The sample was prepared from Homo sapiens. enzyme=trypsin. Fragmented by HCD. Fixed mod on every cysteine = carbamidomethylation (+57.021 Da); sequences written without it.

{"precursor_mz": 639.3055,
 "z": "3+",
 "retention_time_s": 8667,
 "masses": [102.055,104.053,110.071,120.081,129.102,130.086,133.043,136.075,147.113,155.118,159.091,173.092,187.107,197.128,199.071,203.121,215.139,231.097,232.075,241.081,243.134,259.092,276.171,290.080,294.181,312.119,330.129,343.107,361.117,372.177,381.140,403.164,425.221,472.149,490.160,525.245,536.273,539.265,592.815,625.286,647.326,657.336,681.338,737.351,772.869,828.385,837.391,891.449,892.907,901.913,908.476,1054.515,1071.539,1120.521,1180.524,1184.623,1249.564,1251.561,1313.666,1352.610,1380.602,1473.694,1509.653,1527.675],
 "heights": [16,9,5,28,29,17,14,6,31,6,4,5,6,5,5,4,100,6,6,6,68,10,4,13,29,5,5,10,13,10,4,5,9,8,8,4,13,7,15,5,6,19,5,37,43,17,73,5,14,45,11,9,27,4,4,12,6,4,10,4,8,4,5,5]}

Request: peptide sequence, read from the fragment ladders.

Neutral mass 1914.895 Da (precursor m/z 639.3055, 3+).

The y series goes from the C-terminus, and its starting value is water plus a proton (19.018):
y1 147.113: +128.095 = K
y2 294.181: +147.068 = F
y3 425.221: +131.040 = M
y4 539.265: +114.044 = N
y6 681.338: +142.073 = tentatively A + A
y8 908.476: +227.138 = maybe A + R, or L/I + N, or Q + V; order not shown
y9 1071.539: +163.063 = Y
y10 1184.623: +113.084 = L/I
y11 1313.666: +129.043 = E
y12 1473.694: +160.028 = C(+57.02)
End of the y ladder to MH+: 442.21 = an unassigned stretch

The b series goes from the N-terminus, and its starting value is a proton (1.007):
b2 243.134: +242.127 = maybe E + L/I, or K + N; order not shown
b3 372.177: +129.043 = E

b 372.177 plus y 1473.694 differs from the neutral mass plus two protons by 71.04 = A

From these steps alone: [gap 242.127]EACELY[gap 227.138][gap 142.073]NMFK. Any L could be I.

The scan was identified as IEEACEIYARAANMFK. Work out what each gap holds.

242.127 = IE (calculated 242.127)
227.138 = AR (calculated 227.138)
142.073 = AA (calculated 142.074)
Calculated mass 1914.897 Da; observed 1914.895 Da.

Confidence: high
Peak annotations:
- y1, 147.113
- y2, 294.181
- y3, 425.221
- y4, 539.265
- y6, 681.338
- y8, 908.476
- y9, 1071.539
- y9 2+, 536.273
- y10, 1184.623
- y10 2+, 592.815
- y11, 1313.666
- y11 2+, 657.336
- y12, 1473.694
- y12 2+, 737.351
- y13 2+, 772.869
- y14 2+, 837.391
- y15 2+, 901.913
- b2, 243.134
- b3, 372.177
- y1-H2O, 129.102
- y1-NH3, 130.086
- y2-H2O, 276.171
- y8-NH3, 891.449
- y9-NH3, 1054.515
- y14-H2O 2+, 828.385
- y15-H2O 2+, 892.907
- a2, 215.139
- int EE-CO, 231.097
- int AC, 232.075
- int EE-H2O, 241.081
- int EE, 259.092
- int CE, 290.080
- int EEA-H2O, 312.119
- int EEA, 330.129
- int EAC-H2O, 343.107
- int EAC, 361.117
- int CEI, 403.164
- int EEAC, 490.160
- E immonium, 102.055
- M immonium, 104.053
- F immonium, 120.081
- C(cam) immonium, 133.043
- Y immonium, 136.075